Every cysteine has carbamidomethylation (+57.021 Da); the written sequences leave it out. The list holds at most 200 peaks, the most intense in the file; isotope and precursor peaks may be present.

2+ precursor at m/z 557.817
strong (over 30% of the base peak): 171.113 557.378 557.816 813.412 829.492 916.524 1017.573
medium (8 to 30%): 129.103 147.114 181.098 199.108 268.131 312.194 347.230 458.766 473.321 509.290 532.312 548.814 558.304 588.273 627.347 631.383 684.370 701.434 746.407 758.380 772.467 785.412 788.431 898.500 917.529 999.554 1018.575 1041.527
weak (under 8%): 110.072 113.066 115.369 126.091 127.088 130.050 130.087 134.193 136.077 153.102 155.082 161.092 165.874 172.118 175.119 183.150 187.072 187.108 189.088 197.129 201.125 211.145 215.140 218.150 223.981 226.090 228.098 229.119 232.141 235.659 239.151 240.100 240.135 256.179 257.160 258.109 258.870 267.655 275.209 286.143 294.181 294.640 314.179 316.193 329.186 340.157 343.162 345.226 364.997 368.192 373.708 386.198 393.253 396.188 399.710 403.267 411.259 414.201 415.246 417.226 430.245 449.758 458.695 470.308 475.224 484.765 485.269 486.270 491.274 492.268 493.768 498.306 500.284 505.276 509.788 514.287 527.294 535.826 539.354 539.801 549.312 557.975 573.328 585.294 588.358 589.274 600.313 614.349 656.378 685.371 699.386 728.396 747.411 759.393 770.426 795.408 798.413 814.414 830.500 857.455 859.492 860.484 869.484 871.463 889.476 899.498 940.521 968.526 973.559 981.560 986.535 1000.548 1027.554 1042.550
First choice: PTSGAIDRVAK
Confidence: confident
Elemental formula: C47H83N15O16 | Calculated mass: 1113.6142 Da | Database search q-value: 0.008 | Peptide ends: one end was not made by the enzyme | Residues the ladder does not order: I6-D7
Peak identities: 129.10 = y1-H2O, 130.09 = y1-NH3, 147.11 = y1, 161.09 = int(TS-CO), 171.11 = a2, 172.12 = a2 M+1, 181.10 = b2-H2O, 189.09 = int(TS), 199.11 = b2, 201.13 = y2-NH3, 218.15 = y2, 229.12 = int(ID), 256.18 = int(RV), 268.13 = b3-H2O, 286.14 = b3, 343.16 = b4, 396.19 = b5-H2O, 399.71 = b8^2, 414.20 = b5, 415.25 = y8^2, 449.76 = y9-H2O^2, 458.77 = y9^2, 473.32 = y4, 484.77 = b10^2, 485.27 = b10^2 M+1, 500.28 = y10-H2O^2, 509.29 = y10^2, 509.79 = y10^2 M+1, 548.81 = p-H2O^2, 549.31 = p-H2O^2 M+1, 557.82 = p^2, 701.43 = y6, 772.47 = y7, 798.41 = b8, 829.49 = y8, 830.50 = y8 M+1, 916.52 = y9, 917.53 = y9 M+1, 940.52 = a10, 968.53 = b10, 999.55 = y10-H2O, 1000.55 = y10-H2O M+1, 1017.57 = y10, 1018.58 = y10 M+1

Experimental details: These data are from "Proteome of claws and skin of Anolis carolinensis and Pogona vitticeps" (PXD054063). Organisms in this study: Anolis carolinensis and Pogona vitticeps. Conditions of this sample: material: back skin. The proteins underwent trypsin digestion. Measured on Orbitrap Exploris 480 (HCD).